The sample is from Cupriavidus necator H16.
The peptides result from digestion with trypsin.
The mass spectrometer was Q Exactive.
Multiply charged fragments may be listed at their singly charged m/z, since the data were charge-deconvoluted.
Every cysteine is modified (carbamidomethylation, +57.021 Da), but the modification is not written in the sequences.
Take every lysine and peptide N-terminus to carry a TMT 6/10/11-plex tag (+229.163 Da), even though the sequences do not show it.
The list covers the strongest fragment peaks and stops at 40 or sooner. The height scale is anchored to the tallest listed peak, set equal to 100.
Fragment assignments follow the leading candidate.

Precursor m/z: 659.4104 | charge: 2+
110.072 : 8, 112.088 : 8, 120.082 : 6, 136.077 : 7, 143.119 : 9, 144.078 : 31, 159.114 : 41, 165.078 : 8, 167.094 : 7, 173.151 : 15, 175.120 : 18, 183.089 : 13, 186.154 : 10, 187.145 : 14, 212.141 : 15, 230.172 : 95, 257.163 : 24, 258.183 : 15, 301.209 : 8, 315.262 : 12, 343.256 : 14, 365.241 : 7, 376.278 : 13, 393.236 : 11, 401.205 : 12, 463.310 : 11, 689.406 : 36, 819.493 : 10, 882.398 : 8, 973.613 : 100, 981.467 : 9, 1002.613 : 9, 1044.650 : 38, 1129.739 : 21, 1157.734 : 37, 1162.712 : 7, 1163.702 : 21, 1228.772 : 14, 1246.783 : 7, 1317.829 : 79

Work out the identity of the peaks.
b1 +I at 343.256, b5 at 973.613, b6 +A at 1044.650, b7 +L at 1157.734, b8 +A at 1228.772, a1 at 315.262, a7 at 1129.739, prec at 1317.829, intact tag at 230.172

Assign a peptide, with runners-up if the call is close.
ITKGDALAA (confidence 95%)

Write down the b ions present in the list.
b1, b5, b6, b7 and b8.

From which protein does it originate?
Dihydrolipoyllysine-residue succinyltransferase component of 2-oxoglutarate dehydrogenase complex (sucB, P52993), residues 143 to 151.

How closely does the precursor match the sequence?
The error is -0.5 ppm relative to the theoretical m/z of 659.4107.

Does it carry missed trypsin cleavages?
Yes; the enzyme missed 1, after K3.